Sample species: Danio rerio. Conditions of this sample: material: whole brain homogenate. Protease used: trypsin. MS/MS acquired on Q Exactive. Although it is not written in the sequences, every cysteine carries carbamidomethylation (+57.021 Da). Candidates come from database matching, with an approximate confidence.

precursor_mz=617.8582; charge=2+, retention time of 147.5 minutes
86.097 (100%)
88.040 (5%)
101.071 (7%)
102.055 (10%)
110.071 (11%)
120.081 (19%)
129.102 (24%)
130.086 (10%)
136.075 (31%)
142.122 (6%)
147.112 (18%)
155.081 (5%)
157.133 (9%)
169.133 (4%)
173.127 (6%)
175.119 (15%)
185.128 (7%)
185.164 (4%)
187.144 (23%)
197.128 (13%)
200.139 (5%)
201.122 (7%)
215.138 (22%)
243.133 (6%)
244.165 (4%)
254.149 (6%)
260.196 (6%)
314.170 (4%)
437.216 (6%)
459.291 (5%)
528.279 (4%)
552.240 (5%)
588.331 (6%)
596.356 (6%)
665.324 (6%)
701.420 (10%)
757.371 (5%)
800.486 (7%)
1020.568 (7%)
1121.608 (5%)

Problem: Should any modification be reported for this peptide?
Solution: No reportable modification.

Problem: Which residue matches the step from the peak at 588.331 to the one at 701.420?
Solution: Here the gap is 113.089, a match for leucine or isoleucine (L/I) with its residue mass of 113.084.

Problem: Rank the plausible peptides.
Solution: ITGYVIEAQLK 0.99

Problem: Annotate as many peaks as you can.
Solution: {"y1": 147.112, "y2": 260.196, "y4": 459.291, "y5": 588.331, "y6": 701.420, "y7": 800.486, "y9": 1020.568, "y10": 1121.608, "b2": 215.138, "y1-H2O": 129.102, "y1-NH3": 130.086, "b2-H2O": 197.128, "b3-H2O": 254.149, "a2": 187.144, "a3": 244.165, "int(IE)": 243.133, "int(IEA)": 314.170, "imm. L/I": 86.097, "imm. Q": 101.071, "imm. E": 102.055, "imm. Y": 136.075}